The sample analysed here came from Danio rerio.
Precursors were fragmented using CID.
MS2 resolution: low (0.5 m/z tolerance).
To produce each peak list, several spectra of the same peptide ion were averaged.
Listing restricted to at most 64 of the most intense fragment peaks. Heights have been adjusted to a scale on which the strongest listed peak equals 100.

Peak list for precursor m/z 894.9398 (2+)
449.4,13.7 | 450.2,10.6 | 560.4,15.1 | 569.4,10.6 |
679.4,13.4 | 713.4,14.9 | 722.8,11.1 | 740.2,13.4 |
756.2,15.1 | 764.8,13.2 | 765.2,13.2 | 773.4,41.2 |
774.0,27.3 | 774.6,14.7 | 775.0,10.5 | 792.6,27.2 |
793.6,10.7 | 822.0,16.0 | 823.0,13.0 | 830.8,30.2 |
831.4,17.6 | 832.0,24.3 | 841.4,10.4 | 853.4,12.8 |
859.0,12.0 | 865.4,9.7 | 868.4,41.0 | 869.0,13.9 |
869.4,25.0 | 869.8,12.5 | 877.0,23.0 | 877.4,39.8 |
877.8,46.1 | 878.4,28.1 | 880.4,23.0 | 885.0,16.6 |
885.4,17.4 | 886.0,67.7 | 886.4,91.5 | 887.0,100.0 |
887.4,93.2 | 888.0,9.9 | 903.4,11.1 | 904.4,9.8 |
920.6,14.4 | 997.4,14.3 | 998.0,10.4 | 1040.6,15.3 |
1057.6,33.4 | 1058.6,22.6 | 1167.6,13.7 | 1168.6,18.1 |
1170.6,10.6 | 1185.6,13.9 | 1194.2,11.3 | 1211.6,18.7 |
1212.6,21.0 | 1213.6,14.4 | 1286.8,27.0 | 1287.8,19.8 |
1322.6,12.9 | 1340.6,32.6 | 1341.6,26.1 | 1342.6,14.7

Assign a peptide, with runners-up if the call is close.
NETSATQHQTIESSKK 99%

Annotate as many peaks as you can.
y4 449.4, y12²⁺ 679.4, y14²⁺ 773.4, y7 792.6, y7 13C 793.6, a8 841.4, precursor-H2O²⁺ 886.4, y8 920.6, b9 997.4, y9-NH3 1040.6, y9 1057.6, y9 13C 1058.6, y10-H2O 1167.6, y10-NH3 1168.6, y10 1185.6, b11 1211.6, y11 1286.8, y11 13C 1287.8, b12-H2O 1322.6, b12 1340.6, b12 13C 1341.6